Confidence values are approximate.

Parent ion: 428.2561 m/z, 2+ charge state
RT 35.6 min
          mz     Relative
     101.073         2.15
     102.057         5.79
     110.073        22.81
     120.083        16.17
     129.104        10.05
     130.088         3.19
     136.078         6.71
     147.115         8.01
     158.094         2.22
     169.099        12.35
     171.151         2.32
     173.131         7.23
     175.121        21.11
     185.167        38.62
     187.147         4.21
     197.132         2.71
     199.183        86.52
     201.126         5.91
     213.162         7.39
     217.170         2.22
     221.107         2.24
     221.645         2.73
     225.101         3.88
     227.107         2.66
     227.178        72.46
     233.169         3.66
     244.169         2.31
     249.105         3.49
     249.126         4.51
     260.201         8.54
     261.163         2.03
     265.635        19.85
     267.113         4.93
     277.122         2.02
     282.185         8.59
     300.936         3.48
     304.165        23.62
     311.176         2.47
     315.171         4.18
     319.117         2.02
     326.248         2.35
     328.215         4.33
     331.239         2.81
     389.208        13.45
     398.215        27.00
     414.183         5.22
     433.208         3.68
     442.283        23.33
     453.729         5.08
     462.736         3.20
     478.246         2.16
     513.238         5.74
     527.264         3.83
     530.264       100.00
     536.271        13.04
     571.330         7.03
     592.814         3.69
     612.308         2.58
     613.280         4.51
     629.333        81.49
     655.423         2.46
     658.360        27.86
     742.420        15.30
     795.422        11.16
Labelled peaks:
- 102.057: imm. E
- 158.094: y1-NH3
- 175.121: y1
- 197.132: int(VP)
- 199.183: a2
- 227.107: int(PE)
- 227.178: b2
- 265.635: y4++
- 304.165: y2
- 315.171: y5++
- 326.248: b3
- 433.208: y3
- 513.238: y4-NH3
- 530.264: y4
- 612.308: y5-NH3
- 629.333: y5
- 742.420: y6
Top hit: IIVPEER
Est. probability: 99%
Runners-up: none
Mods: none; Chemical formula: C38H66N10O12; Precursor mass error: +13.4 ppm; Bonds covered: 6 of 6; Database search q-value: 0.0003; Observed mass: 854.498 Da; Residues the ladder does not order: none
Probably co-isolated: VIFEHSEPAVR/3 at m/z 428.57, with b2 213.162, y4 442.283, y5 571.330, y6 658.360, y7 795.422

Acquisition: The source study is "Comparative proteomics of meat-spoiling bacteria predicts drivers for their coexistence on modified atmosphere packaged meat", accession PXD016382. The sample: material: bacterial cells; medium: meat simulation medium; time: exponential growth phase. Enzyme: trypsin. How were the spectra acquired? On Q Exactive HF-X, using HCD.